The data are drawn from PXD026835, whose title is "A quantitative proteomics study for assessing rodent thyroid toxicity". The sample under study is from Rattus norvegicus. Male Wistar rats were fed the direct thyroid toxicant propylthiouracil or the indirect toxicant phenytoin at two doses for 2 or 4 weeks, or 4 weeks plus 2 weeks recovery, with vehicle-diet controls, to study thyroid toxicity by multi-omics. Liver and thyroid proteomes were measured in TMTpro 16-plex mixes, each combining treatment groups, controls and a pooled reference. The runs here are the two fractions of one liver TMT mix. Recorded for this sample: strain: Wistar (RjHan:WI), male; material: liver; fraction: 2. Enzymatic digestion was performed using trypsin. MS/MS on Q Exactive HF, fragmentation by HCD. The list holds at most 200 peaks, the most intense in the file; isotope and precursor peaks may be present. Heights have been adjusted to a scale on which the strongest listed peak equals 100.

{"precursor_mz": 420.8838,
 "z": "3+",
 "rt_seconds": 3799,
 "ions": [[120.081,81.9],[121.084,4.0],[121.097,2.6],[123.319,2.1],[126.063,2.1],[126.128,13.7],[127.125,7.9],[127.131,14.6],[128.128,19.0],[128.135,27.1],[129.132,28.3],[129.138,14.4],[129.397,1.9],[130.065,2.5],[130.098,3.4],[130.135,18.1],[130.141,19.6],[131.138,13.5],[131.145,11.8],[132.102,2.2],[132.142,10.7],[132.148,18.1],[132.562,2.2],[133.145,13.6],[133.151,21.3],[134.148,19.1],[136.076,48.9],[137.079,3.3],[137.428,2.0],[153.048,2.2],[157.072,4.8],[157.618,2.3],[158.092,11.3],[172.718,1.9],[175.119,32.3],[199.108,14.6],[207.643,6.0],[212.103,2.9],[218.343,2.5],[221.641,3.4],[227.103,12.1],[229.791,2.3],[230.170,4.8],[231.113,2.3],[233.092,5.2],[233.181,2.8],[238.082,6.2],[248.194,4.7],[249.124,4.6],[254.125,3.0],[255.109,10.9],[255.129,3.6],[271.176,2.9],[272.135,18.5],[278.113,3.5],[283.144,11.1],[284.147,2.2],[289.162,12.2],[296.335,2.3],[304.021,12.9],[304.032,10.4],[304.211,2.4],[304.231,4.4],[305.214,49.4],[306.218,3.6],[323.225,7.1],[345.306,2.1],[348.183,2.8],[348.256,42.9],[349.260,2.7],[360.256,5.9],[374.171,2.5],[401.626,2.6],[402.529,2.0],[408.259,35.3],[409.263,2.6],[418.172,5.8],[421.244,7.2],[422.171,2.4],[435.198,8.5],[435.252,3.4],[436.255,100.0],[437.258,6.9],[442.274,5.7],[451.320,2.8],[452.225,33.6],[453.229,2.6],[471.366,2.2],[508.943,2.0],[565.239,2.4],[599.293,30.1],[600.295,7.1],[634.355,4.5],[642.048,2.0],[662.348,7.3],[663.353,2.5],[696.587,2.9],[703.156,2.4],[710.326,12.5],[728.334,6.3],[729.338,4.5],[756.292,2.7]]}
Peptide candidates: {"(tmtpro)-MPEFYNR": "confident"}
Elemental formula: C51[13C]7H86N12[15N]2O15S | Theoretical neutral mass: 1259.6293 Da | Bond coverage: 6 of 6 | Source protein: Argininosuccinate synthase (Ass1, P09034) | Precursor neutral mass: 1259.630 Da
Fragment matches: 120.081 [immonium F] | 121.084 [immonium F M+1] | 126.128 [reporter ion] | 127.125 [reporter ion] | 127.131 [reporter ion] | 128.128 [reporter ion] | 128.135 [reporter ion] | 129.132 [reporter ion] | 129.138 [reporter ion] | 130.135 [reporter ion] | 130.141 [reporter ion] | 131.138 [reporter ion] | 131.145 [reporter ion] | 132.142 [reporter ion] | 132.148 [reporter ion] | 133.145 [reporter ion] | 133.151 [reporter ion] | 134.148 [reporter ion] | 136.076 [immonium Y] | 137.079 [immonium Y M+1] | 158.092 [y1-NH3] | 175.119 [y1] | 199.108 [PE-CO internal] | 227.103 [PE internal] | 272.135 [y2-NH3] | 278.113 [YN internal] | 289.162 [y2] | 305.214 [whole tag] | 306.218 [whole tag M+1] | 374.171 [PEF internal] | 408.259 [a1] | 409.263 [a1 M+1] | 435.198 [y3-NH3] | 436.255 [b1] | 437.258 [b1 M+1] | 452.225 [y3] | 453.229 [y3 M+1] | 599.293 [y4] | 600.295 [y4 M+1] | 634.355 [a3] | 662.348 [b3] | 663.353 [b3 M+1] | 710.326 [y5-H2O] | 728.334 [y5] | 729.338 [y5 M+1]